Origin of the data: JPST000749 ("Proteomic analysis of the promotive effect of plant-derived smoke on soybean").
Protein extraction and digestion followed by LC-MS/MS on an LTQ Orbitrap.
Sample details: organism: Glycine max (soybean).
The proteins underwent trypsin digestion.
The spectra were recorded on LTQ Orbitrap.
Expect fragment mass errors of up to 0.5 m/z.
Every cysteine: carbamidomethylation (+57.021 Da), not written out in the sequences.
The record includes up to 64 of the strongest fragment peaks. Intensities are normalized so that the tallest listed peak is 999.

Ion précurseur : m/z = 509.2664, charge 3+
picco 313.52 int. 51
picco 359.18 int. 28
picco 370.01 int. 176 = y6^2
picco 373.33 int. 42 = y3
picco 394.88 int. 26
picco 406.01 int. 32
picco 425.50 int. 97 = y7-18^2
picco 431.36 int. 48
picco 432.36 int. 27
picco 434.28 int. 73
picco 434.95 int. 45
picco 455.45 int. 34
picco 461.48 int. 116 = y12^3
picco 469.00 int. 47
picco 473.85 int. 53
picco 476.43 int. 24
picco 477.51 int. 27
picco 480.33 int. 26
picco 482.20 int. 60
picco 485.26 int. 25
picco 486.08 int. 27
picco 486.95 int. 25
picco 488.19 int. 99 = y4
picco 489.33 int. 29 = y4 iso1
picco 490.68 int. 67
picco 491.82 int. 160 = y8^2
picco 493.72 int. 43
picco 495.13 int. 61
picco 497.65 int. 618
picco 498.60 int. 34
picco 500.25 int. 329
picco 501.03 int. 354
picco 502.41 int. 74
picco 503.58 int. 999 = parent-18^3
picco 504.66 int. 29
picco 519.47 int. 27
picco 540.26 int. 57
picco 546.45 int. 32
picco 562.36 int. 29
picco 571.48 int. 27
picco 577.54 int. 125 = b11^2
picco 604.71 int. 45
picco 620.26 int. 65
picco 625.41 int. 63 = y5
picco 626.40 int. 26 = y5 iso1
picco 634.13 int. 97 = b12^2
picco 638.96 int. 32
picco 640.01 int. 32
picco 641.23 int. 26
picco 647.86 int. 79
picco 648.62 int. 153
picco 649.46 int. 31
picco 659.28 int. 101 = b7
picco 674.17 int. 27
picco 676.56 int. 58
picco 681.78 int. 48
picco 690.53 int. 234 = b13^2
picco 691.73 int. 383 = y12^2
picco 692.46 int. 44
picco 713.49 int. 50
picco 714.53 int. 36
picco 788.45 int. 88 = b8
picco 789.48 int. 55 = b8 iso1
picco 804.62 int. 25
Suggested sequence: GSSSKPDELHDIIK (prob. 99%)
PTMs: none
Elemental formula: C65H108N18O24
Stretches of unproven order: G1-S2, S3-P6